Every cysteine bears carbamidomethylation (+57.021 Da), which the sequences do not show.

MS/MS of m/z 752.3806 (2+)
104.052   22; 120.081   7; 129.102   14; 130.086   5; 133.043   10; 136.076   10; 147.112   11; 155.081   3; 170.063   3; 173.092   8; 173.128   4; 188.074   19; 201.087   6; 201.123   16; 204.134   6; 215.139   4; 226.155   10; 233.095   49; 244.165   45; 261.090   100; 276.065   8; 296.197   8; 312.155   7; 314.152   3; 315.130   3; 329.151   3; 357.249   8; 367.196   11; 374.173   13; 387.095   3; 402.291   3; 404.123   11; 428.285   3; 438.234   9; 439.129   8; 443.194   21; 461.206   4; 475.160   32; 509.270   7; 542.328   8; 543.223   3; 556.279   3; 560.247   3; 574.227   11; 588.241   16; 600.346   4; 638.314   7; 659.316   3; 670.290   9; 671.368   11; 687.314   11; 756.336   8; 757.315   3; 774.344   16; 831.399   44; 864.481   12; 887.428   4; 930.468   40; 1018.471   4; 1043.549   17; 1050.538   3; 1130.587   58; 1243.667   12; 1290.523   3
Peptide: MEISLVCENALPK [high, 99%]
Chemical formula: C64H110N16O21S2; Mass error: -0.4 ppm; Intensity explained: 69%; Cleavages seen: 11 of 12; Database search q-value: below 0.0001; Observed mass: 1502.747 Da; Residues the ladder does not order: M1-E2
Explained peaks: imm. M = 104.05 | y1-H2O+ = 129.10 | y1-NH3+ = 130.09 | imm. C(cam) = 133.04 | y1+ = 147.11 | internal-IS-CO = 173.13 | internal-IS = 201.12 | y2-H2O+ = 226.16 | a2+ = 233.10 | y2+ = 244.17 | b2+ = 261.09 | internal-ENA = 315.13 | y3+ = 357.25 | b3+ = 374.17 | internal-CEN = 404.12 | y4+ = 428.29 | b4-H2O+ = 443.19 | b4+ = 461.21 | internal-CENA = 475.16 | y5+ = 542.33 | b5-H2O+ = 556.28 | y6+ = 671.37 | y7+ = 831.40 | y8+ = 930.47 | y9+ = 1043.55 | y10+ = 1130.59 | y11+ = 1243.67

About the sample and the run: Sample: Schistosoma mansoni. Conditions of this sample: material: esophageal fragment of adult worm; time: adult, 45 days after mouse infection. For digestion, trypsin was used. The measurements were made on Q Exactive HF.